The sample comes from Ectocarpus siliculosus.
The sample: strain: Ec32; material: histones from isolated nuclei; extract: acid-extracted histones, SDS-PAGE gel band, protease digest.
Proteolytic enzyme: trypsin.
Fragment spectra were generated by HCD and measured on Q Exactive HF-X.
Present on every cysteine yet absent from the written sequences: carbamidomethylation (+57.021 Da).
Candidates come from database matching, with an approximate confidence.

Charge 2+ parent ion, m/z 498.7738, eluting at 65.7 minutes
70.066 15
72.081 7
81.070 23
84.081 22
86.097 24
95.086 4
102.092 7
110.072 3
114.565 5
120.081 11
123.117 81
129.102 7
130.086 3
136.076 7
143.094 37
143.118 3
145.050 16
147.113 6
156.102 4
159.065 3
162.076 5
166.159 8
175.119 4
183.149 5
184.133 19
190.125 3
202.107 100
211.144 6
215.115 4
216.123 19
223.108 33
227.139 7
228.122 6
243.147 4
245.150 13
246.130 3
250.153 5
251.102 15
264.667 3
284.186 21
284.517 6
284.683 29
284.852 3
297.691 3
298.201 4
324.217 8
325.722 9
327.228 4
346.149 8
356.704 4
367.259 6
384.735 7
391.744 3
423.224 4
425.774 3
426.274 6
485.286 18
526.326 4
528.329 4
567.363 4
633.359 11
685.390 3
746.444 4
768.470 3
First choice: SYLPLFEK
Confidence: 98%
Modified residues: none | Theoretical neutral mass: 995.5328 Da | Mass error: +0.3 ppm | Matched intensity: 22% | Bond coverage: 4 of 7 | Protein's organism: Ectocarpus siliculosus | Precursor neutral mass: 995.533 Da
Fragment annotation:
147.113: y(1)
423.224: y(3)
633.359: y(5)
746.444: y(6)
251.102: b(2)
129.102: y(1)-18
130.086: y(1)-17
223.108: a(2)
70.066: P immonium
84.081: K-17 immonium
86.097: L/I immonium
120.081: F immonium
136.076: Y immonium